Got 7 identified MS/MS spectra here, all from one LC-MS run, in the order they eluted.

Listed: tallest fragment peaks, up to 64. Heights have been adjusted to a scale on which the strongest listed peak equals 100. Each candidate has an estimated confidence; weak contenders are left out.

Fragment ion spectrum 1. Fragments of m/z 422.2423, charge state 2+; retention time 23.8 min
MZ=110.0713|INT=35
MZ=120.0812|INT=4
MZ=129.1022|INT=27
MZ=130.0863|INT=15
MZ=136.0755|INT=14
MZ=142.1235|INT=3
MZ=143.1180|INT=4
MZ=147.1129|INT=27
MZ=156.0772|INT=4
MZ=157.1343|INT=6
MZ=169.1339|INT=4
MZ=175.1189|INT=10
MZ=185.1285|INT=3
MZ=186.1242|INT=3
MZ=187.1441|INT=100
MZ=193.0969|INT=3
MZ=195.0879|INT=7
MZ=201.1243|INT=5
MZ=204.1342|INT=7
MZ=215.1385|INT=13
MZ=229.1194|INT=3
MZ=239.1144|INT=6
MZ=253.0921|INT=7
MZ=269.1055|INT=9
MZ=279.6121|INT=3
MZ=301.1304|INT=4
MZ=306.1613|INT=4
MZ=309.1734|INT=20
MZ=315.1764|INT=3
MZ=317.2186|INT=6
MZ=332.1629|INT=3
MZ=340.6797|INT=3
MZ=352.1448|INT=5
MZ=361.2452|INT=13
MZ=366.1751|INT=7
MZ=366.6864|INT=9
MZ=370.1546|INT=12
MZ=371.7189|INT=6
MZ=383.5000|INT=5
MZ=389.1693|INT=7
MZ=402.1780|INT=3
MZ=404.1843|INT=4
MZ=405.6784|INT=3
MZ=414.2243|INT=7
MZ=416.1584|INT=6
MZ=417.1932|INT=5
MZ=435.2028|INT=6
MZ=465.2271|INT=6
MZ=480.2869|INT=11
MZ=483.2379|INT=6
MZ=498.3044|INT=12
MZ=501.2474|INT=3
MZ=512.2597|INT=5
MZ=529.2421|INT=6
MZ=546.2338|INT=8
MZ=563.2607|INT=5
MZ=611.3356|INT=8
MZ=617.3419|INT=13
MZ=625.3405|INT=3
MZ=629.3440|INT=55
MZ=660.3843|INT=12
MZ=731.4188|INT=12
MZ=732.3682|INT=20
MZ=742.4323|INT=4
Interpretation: TIMHTIK, firm, 99%
Chemical formula: C37H66N10O10S | Precursor mass error: +1.9 ppm | Protein's organism: Rattus norvegicus | Order not fixed by the main ion series: T5-I6
Labelled peaks:
* 110.0713 = immonium H
* 129.1022 = y1-18
* 130.0863 = y1-17
* 147.1129 = y1
* 187.1441 = a2
* 215.1385 = b2
* 239.1144 = internal HT
* 269.1055 = internal MH
* 315.1764 = y5^2+
* 352.1448 = internal MHT-18
* 361.2452 = y3
* 370.1546 = internal MHT
* 371.7189 = y6^2+
* 465.2271 = b4-18
* 483.2379 = b4
* 498.3044 = y4
* 611.3356 = y5-18
* 629.3440 = y5
* 742.4323 = y6

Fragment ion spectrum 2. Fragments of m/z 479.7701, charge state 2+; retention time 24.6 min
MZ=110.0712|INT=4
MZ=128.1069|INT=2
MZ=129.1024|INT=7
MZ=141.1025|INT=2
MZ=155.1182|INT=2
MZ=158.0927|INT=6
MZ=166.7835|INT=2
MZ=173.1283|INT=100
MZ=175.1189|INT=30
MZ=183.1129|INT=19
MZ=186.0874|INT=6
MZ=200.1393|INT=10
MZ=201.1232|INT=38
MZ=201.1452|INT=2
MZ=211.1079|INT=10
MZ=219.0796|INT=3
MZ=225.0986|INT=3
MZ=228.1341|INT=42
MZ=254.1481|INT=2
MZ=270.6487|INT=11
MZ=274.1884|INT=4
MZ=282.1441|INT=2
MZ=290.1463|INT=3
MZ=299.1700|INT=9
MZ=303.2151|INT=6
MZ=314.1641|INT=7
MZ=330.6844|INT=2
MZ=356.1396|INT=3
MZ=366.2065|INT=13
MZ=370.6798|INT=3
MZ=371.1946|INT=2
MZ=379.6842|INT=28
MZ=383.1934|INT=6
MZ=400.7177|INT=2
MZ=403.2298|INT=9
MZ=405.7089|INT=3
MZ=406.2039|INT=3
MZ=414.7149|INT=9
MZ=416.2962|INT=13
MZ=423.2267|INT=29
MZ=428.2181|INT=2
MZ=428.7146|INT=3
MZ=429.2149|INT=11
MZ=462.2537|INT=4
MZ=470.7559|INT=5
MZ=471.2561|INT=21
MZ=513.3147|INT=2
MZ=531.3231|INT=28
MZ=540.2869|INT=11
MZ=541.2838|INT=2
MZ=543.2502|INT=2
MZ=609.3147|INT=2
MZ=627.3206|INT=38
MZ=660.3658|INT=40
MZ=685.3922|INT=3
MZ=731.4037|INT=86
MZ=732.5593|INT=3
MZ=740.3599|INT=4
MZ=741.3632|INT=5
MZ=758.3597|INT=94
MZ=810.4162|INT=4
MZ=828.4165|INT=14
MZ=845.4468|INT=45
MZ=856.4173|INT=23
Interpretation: LNAEDIKR, firm, 99%
Chemical formula: C40H71N13O14 | Precursor mass error: +1.4 ppm | Protein's organism: Rattus norvegicus | Order not fixed by the main ion series: none
Labelled peaks:
* 158.0927 = y1-17
* 175.1189 = y1
* 186.0874 = internal NA
* 200.1393 = a2
* 201.1452 = a2 M+1
* 211.1079 = b2-17
* 228.1341 = b2
* 282.1441 = b3-17
* 299.1700 = b3
* 303.2151 = y2
* 330.6844 = y5^2+
* 366.2065 = y6^2+
* 414.7149 = y7-17^2+
* 416.2962 = y3
* 423.2267 = y7^2+
* 428.2181 = b4
* 470.7559 = prec-18^2+
* 471.2561 = prec-17^2+
* 513.3147 = y4-18
* 531.3231 = y4
* 660.3658 = y5
* 731.4037 = y6
* 828.4165 = y7-17
* 845.4468 = y7

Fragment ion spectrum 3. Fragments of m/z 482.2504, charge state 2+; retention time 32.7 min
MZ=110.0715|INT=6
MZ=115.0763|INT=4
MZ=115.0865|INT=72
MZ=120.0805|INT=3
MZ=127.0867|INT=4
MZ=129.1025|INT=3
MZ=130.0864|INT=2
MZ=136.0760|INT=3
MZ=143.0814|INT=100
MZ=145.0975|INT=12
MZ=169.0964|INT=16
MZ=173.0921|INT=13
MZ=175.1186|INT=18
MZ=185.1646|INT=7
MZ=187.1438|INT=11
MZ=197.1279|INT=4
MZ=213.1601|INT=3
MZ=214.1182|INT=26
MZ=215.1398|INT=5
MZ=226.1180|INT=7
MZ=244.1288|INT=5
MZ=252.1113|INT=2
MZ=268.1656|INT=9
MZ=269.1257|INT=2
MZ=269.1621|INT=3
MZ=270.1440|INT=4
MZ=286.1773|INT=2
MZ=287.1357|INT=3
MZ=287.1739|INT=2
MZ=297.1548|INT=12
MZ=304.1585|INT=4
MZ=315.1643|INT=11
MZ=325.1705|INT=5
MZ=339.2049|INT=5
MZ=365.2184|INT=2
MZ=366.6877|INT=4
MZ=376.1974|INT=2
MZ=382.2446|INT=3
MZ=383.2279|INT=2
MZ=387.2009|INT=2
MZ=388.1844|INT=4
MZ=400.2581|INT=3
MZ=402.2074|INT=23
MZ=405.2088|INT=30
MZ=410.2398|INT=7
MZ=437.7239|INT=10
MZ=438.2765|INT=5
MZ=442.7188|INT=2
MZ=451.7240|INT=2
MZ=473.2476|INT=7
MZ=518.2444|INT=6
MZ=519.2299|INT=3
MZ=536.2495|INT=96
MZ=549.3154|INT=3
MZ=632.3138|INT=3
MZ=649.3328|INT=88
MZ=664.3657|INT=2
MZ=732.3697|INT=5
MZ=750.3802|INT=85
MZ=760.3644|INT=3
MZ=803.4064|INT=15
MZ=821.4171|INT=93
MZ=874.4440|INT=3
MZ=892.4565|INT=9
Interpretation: AAATLMTER, firm, 99%
Chemical formula: C39H70N12O14S | Precursor mass error: +0.8 ppm | Order not fixed by the main ion series: none
Labelled peaks:
* 115.0865 = a2
* 143.0814 = b2
* 145.0975 = internal AT-28
* 173.0921 = internal AT
* 175.1186 = y1
* 187.1438 = internal TL-28
* 197.1279 = internal TL-18
* 214.1182 = b3
* 215.1398 = internal TL
* 226.1180 = internal AAT-18
* 244.1288 = internal AAT
* 268.1656 = internal ATL-18
* 286.1773 = internal ATL
* 287.1357 = y2-17
* 297.1548 = b4-18
* 304.1585 = y2
* 315.1643 = b4
* 325.1705 = y5^2+
* 366.6877 = y6-18^2+
* 387.2009 = y3-18
* 388.1844 = y3-17
* 402.2074 = y7-18^2+
* 405.2088 = y3
* 410.2398 = b5-18
* 437.7239 = y8-18^2+
* 473.2476 = prec-18^2+
* 536.2495 = y4
* 649.3328 = y5
* 732.3697 = y6-18
* 750.3802 = y6
* 803.4064 = y7-18
* 821.4171 = y7
* 874.4440 = y8-18
* 892.4565 = y8

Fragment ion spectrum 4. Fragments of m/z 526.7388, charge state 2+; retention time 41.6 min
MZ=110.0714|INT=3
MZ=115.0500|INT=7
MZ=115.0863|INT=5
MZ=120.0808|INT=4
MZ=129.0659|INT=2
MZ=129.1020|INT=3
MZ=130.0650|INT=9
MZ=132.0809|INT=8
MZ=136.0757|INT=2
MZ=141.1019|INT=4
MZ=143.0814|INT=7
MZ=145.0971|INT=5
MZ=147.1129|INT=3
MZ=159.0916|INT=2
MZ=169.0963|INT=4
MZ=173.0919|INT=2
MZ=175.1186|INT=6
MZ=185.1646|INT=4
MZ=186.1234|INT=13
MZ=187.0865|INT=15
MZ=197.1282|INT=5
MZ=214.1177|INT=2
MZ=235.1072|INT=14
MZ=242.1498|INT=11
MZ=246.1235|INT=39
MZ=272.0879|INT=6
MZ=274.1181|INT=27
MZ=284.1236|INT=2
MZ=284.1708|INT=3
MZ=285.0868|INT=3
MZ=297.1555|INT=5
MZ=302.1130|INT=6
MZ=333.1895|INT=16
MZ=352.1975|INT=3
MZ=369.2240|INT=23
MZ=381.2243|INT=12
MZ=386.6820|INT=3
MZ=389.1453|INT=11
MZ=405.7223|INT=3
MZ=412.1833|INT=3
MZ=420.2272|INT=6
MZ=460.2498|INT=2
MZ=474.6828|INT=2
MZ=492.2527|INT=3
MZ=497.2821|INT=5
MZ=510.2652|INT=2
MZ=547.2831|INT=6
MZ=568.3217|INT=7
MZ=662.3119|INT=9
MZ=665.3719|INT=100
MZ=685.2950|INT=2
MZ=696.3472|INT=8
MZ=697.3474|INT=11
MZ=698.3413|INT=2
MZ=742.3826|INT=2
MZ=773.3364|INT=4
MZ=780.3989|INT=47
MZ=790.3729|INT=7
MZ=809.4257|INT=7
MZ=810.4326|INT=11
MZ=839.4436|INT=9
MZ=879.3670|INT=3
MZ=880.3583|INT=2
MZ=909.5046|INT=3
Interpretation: DFQDSGLDR, good, 90%
Chemical formula: C43H65N13O18 | Precursor mass error: +5.7 ppm | Protein's organism: Rattus norvegicus | Order not fixed by the main ion series: D1-F2, G6-D8
Labelled peaks:
* 120.0808 = immonium F
* 175.1186 = y1
* 235.1072 = a2
* 386.6820 = y7-18^2+
* 460.2498 = y4
* 547.2831 = y5
* 662.3119 = y6
* 773.3364 = y7-17
* 790.3729 = y7

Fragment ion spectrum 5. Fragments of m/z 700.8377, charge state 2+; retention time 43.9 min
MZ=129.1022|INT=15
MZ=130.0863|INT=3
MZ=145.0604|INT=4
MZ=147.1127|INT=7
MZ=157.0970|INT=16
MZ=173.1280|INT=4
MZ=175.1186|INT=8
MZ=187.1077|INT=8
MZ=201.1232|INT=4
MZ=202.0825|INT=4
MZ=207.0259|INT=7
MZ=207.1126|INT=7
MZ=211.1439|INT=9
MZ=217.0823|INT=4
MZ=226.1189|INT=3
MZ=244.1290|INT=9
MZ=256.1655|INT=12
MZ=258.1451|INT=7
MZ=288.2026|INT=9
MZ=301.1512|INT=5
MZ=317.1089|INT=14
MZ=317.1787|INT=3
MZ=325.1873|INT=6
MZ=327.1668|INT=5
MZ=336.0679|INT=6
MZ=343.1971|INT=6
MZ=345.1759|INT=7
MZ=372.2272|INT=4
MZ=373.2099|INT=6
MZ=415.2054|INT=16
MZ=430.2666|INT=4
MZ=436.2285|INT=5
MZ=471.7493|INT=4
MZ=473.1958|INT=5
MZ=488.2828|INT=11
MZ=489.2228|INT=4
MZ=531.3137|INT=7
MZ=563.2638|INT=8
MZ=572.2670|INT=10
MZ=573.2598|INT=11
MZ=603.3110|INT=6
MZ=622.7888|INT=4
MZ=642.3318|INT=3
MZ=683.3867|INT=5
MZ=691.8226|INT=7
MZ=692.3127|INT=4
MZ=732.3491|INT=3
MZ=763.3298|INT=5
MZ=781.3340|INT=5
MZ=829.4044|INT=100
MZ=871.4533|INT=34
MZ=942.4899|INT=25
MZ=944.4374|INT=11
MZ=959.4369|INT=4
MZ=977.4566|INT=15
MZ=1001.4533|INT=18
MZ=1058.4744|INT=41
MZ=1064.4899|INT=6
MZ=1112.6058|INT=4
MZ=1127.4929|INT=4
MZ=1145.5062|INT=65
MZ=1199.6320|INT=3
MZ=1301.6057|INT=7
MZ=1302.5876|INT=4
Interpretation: VGVSGGDPEDAEIR, firm, 99%
Chemical formula: C57H93N17O24 | Precursor mass error: +2.1 ppm | Protein's organism: Rattus norvegicus | Order not fixed by the main ion series: A11-E12
Labelled peaks:
* 129.1022 = a2
* 145.0604 = internal SG
* 157.0970 = b2
* 175.1186 = y1
* 187.1077 = internal VS
* 202.0825 = internal SGG
* 226.1189 = internal GVS-18
* 244.1290 = internal GVS
* 256.1655 = b3
* 288.2026 = y2
* 301.1512 = internal GVSG
* 317.1089 = internal SGGD
* 325.1873 = b4-18
* 343.1971 = b4
* 415.2054 = y7^2+
* 488.2828 = y4
* 572.2670 = b7
* 573.2598 = y11^2+
* 603.3110 = y5
* 622.7888 = y12^2+
* 732.3491 = y6
* 829.4044 = y7
* 944.4374 = y8
* 1001.4533 = y9
* 1058.4744 = y10
* 1127.4929 = y11-18
* 1145.5062 = y11
* 1301.6057 = y13

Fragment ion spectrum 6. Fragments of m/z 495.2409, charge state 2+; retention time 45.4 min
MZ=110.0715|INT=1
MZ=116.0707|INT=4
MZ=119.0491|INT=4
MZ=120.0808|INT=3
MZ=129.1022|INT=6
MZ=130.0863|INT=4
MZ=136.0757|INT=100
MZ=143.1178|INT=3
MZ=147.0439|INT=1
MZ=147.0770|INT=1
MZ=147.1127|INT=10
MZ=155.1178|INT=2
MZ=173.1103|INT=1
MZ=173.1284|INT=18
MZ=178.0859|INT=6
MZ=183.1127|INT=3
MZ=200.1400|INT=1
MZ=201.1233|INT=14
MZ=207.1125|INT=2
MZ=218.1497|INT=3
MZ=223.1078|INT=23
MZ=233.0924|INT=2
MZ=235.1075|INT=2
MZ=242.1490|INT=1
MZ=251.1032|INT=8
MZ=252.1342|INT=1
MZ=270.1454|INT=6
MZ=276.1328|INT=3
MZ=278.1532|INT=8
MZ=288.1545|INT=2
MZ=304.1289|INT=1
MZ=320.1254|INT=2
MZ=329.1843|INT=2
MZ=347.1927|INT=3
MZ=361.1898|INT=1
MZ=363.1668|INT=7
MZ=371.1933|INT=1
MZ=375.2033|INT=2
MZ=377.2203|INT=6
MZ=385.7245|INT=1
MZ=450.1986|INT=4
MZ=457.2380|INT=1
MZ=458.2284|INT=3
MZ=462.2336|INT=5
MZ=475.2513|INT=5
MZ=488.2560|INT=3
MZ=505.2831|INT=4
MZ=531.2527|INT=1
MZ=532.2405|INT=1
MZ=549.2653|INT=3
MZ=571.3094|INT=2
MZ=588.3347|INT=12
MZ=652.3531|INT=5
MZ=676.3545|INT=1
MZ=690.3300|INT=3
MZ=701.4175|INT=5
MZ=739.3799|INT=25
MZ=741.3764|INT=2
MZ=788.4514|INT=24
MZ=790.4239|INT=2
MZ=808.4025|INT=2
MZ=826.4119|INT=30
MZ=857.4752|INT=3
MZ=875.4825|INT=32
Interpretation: YSSFQVMK, firm, 99%
Chemical formula: C45H68N10O13S | Precursor mass error: -1.6 ppm | Order not fixed by the main ion series: none
Labelled peaks:
* 120.0808 = immonium F
* 129.1022 = y1-18
* 130.0863 = y1-17
* 136.0757 = immonium Y
* 147.1127 = y1
* 207.1125 = internal SF-28
* 223.1078 = a2
* 233.0924 = b2-18
* 235.1075 = internal SF
* 251.1032 = b2
* 276.1328 = internal FQ
* 278.1532 = y2
* 320.1254 = b3-18
* 361.1898 = y6-18^2+
* 363.1668 = internal SFQ
* 375.2033 = internal FQV
* 377.2203 = y3
* 450.1986 = internal SSFQ
* 462.2336 = internal SFQV
* 488.2560 = y4-17
* 505.2831 = y4
* 652.3531 = y5
* 739.3799 = y6
* 808.4025 = y7-18
* 826.4119 = y7

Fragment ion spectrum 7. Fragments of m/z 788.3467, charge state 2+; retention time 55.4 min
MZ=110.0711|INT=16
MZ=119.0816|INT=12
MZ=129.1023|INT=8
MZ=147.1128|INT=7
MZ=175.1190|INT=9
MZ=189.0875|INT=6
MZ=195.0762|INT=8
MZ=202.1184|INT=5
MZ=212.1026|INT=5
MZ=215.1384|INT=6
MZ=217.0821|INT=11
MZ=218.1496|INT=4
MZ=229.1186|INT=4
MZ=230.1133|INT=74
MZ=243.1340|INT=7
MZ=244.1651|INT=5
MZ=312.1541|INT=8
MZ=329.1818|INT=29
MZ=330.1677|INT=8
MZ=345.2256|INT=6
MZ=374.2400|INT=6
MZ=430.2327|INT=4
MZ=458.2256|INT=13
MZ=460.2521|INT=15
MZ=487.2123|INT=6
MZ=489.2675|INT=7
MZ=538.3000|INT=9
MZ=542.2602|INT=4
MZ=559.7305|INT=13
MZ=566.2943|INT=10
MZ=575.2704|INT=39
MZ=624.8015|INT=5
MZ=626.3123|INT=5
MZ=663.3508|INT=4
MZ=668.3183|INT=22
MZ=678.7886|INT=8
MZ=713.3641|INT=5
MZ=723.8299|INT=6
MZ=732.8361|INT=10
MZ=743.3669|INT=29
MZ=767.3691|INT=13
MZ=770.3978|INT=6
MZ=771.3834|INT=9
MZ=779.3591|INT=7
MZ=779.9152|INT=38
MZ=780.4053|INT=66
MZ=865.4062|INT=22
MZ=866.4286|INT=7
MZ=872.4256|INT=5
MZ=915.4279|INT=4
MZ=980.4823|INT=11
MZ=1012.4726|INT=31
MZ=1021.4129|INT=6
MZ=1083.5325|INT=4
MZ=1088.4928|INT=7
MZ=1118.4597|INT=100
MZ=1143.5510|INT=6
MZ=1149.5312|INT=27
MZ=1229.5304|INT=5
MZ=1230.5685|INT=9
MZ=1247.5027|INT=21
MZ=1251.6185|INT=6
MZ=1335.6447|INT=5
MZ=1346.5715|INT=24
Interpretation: SEESYNVNDYSLR, good, 90%
Chemical formula: C66H98N18O27 | Precursor mass error: -3.8 ppm | Order not fixed by the main ion series: S1-E2, N8-D9, Y10-L12
Labelled peaks:
* 175.1190 = y1
* 189.0875 = a2
* 217.0821 = b2
* 538.3000 = y4
* 767.3691 = y6
* 866.4286 = y7
* 980.4823 = y8
* 1143.5510 = y9
* 1230.5685 = y10

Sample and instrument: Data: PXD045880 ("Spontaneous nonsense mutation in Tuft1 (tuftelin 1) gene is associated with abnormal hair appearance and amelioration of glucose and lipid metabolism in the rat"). Sample organism: Rattus norvegicus. Experimental condition: strain: BXH6 recombinant inbred; material: liver; genotype: Tuft1 nonsense mutant. The enzyme used for digestion was trypsin. The mass spectrometer used was Orbitrap Exploris 480, with HCD as the fragmentation method.